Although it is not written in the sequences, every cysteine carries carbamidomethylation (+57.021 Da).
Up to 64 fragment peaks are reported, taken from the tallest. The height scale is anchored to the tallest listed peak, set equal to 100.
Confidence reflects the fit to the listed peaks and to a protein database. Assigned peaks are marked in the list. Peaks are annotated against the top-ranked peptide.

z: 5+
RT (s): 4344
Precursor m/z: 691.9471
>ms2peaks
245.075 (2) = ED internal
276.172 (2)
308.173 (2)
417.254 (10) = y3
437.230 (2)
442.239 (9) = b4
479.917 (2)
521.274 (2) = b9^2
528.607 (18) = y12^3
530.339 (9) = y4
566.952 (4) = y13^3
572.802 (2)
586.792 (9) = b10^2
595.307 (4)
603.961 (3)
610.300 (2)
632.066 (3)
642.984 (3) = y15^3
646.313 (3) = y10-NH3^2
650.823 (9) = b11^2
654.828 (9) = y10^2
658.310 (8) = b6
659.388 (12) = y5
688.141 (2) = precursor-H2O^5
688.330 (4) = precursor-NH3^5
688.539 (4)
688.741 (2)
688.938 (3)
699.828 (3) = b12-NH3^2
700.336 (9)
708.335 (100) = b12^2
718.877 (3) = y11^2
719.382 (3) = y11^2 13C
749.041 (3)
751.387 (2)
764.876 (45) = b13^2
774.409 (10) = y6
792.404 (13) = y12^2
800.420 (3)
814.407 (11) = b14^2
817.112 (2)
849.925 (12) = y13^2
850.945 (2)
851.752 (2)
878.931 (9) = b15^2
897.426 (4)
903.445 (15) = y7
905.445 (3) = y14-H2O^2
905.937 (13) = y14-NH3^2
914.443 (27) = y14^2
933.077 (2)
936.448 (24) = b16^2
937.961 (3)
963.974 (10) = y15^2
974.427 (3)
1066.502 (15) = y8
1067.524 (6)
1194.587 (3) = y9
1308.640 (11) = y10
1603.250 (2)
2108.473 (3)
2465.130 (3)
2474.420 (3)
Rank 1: GRLDSELRNMQDLVEDFKNKYEDEINKR isolated at M+1 - 90%
Theoretical neutral mass: 3453.6947 Da
Matched intensity: 84%
Bond coverage: 19 of 27
Organism: Homo sapiens
Observed mass: 3454.699 Da (M+1 peak)

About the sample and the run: Source organism: Homo sapiens. Protease used: trypsin. Tandem mass spectra were obtained by HCD.